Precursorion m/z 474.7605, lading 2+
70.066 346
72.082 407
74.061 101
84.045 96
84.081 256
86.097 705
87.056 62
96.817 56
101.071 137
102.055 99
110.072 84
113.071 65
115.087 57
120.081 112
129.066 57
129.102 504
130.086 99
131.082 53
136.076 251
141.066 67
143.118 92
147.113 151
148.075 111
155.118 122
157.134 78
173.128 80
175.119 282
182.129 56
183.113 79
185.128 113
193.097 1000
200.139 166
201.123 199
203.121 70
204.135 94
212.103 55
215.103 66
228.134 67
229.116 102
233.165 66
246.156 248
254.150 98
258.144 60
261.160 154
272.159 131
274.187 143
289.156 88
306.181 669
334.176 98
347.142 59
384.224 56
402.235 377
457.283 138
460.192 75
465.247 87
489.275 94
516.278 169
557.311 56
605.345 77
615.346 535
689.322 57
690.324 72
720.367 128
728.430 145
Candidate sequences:
#1 (+57.02)-YLVNPTGK (confidence 0.85)
Mods: carbamidomethylation on the N-terminus; Chemical formula: C43H69N11O13; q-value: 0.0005
Assignments: immonium P at 70.066 | immonium V at 72.082 | immonium T at 74.061 | immonium K-NH3 at 84.081 | immonium L/I at 86.097 | immonium N at 87.056 | y1-H2O at 129.102 | y1-NH3 at 130.086 | immonium Y at 136.076 | y1 at 147.113 | a1 at 193.097 | y2 at 204.135 | internal NP at 212.103 | a2 at 306.181 | b2 at 334.176 | y4-H2O at 384.224 | y4 at 402.235 | y5 at 516.278 | y6 at 615.346 | y7 at 728.430

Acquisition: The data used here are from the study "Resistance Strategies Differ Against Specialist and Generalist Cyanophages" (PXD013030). The sample: organism: Synechococcus; treatment: uninfected. Digestion: trypsin. Fragmentation by HCD; spectra measured on Q Exactive.